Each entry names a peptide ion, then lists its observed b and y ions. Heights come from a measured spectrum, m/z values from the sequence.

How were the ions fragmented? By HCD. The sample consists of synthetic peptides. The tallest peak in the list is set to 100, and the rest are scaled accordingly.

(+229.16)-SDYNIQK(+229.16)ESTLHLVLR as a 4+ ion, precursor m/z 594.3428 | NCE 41
175.119|60 (y1); 288.203|13 (y2); 317.202|8 (b1); 319.211|33 (y5^2+); 375.753|2 (y6^2+)
387.271|42 (y3); 432.229|100 (b2); 469.793|1 (y8^2+); 500.355|82 (y4); 534.314|1 (y9^2+)
594.026|5 (y13^3+); 595.292|49 (b3); 637.414|50 (y5); 654.372|15 (b7^2+); 696.389|2 (b14^3+)
709.335|88 (b4); 712.943|14 (y10^2+); 718.893|15 (b8^2+); 750.498|12 (y6); 762.409|15 (b9^2+)
776.972|11 (y11^2+); 812.933|19 (b10^2+); 822.419|12 (b5); 833.514|5 (y12^2+); 851.546|6 (y7)
869.475|6 (b11^2+); 890.536|2 (y13^2+); 938.578|10 (y8); 950.478|4 (b6); 1067.621|6 (y9)

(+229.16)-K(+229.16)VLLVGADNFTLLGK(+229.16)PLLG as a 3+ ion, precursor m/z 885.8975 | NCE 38
189.123|4 (y2); 294.218|4 (b1^2+); 302.207|1 (y3); 343.752|15 (b2^2+); 399.260|13 (y4)
400.294|52 (b3^2+); 456.836|76 (b4^2+); 506.370|49 (b5^2+); 534.881|40 (b6^2+); 570.399|17 (b7^2+)
587.428|17 (b1); 627.913|100 (b8^2+); 684.934|95 (b9^2+); 686.497|13 (b2); 756.518|15 (y5)
758.469|32 (b10^2+); 799.581|17 (b3); 808.992|22 (b11^2+); 813.540|49 (y6); 865.534|4 (b12^2+)
912.665|23 (b4); 926.624|31 (y7); 1011.733|18 (b5); 1039.708|13 (y8); 1068.755|7 (b6)
1139.792|5 (b7); 1140.755|11 (y9); 1254.819|7 (b8); 1368.861|5 (b9); 1401.867|2 (y11)

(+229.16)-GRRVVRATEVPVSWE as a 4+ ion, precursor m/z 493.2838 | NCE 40
148.060|49 (y1); 287.192|1 (b1); 300.201|3 (b3^2+); 334.140|10 (y2); 342.228|1 (b7^3+)
375.910|1 (b8^3+); 418.925|72 (b9^3+); 443.293|7 (b2); 451.947|44 (b10^3+); 477.320|1 (b6^2+)
484.298|100 (b11^3+); 517.321|17 (b12^3+); 546.332|6 (b13^3+); 563.362|3 (b8^2+); 627.883|34 (b9^2+)
677.417|28 (b10^2+); 725.944|4 (b11^2+); 775.478|6 (b12^2+)

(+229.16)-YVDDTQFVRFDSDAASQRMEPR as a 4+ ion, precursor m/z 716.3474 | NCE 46
175.119|66 (y1); 272.172|100 (y2); 393.234|19 (b1); 401.214|3 (y3); 452.227|8 (y7^2+)
492.302|9 (b2); 523.264|9 (y9^2+); 532.255|7 (y4); 607.329|16 (b3); 624.294|3 (y11^2+)
722.356|22 (b4); 808.401|3 (b11^2+); 821.392|1 (b19^3+); 823.404|5 (b5); 909.431|7 (b13^2+)
944.949|1 (b14^2+); 951.462|3 (b6); 1098.531|1 (b7)

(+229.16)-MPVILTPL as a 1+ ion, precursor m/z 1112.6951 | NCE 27
229.155|2 (y2); 330.202|1 (y3); 361.211|19 (b1); 458.263|2 (b2); 557.332|14 (b3)
670.416|34 (b4); 752.492|7 (y7); 783.500|49 (b5); 884.548|100 (b6)

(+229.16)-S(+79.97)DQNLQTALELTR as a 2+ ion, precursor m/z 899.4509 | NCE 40
175.119|100 (y1); 276.167|21 (y2); 389.251|63 (y3); 397.169|47 (b1); 512.195|18 (b2)
518.293|28 (y4); 631.377|22 (y5); 702.414|23 (y6); 754.297|18 (b4); 803.462|31 (y7)
931.521|27 (y8); 1044.605|21 (y9); 1158.648|15 (y10); 1286.706|39 (y11)

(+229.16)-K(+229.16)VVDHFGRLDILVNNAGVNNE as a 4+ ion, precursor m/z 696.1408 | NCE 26
148.060|3 (y1); 262.103|12 (y2); 376.146|14 (y3); 450.800|10 (b4^2+); 475.215|1 (y4)
532.236|2 (y5); 542.656|3 (b10^3+); 580.350|4 (b11^3+); 603.273|1 (y6); 618.045|10 (b12^3+)
651.068|17 (b13^3+); 689.082|17 (b14^3+); 727.097|41 (b15^3+); 750.776|47 (b16^3+); 769.783|100 (b17^3+)
802.806|30 (b18^3+); 813.480|1 (b10^2+); 840.820|16 (b19^3+); 870.022|2 (b11^2+); 926.564|2 (b12^2+)
976.098|4 (b13^2+); 1033.120|2 (b14^2+); 1125.660|1 (b16^2+); 1154.171|7 (b17^2+)

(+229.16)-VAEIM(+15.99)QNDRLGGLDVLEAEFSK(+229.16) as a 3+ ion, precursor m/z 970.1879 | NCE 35
329.239|90 (b1); 376.276|62 (y1); 400.276|48 (b2); 463.308|62 (y2); 529.318|100 (b3)
610.376|71 (y3); 642.402|52 (b4); 651.837|5 (b9^2+); 739.419|38 (y4); 789.438|10 (b5)
810.456|67 (y5); 879.456|24 (b14^2+); 881.999|57 (y14^2+); 917.496|5 (b6); 928.991|5 (b15^2+)
939.498|48 (y6); 985.533|5 (b16^2+); 996.534|10 (y16^2+); 1031.539|10 (b7); 1050.054|5 (b17^2+)
1052.583|52 (y7); 1060.563|14 (y17^2+); 1146.566|10 (b8); 1150.094|5 (b19^2+); 1151.651|71 (y8)
1223.628|19 (b20^2+); 1266.678|19 (y9); 1436.783|5 (y11); 1493.805|14 (y12); 1606.889|14 (y13)

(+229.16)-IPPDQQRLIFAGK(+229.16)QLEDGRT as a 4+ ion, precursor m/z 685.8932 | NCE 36
120.066|4 (y1); 276.167|1 (y2); 333.188|92 (y3); 343.254|100 (b1); 440.307|4 (b2)
448.215|9 (y4); 532.806|8 (b7^2+); 577.258|2 (y5); 589.348|2 (b8^2+); 611.690|1 (y14^3+)
616.843|6 (y9^2+); 641.724|7 (b13^3+); 645.890|3 (b9^2+); 652.387|53 (b4); 654.376|5 (y15^3+)
684.410|11 (b14^3+); 690.342|2 (y6); 697.062|67 (y16^3+); 719.424|3 (b10^2+); 722.105|5 (b15^3+)
725.896|15 (y11^2+); 735.404|4 (y17^3+); 765.119|10 (b16^3+); 767.755|4 (y18^3+); 780.445|7 (b5)
782.438|13 (y12^2+); 800.106|73 (y19^3+); 803.462|45 (b17^3+); 818.400|2 (y7); 838.980|12 (y13^2+)
908.504|4 (b6); 1151.129|2 (y18^2+); 1199.656|2 (y19^2+)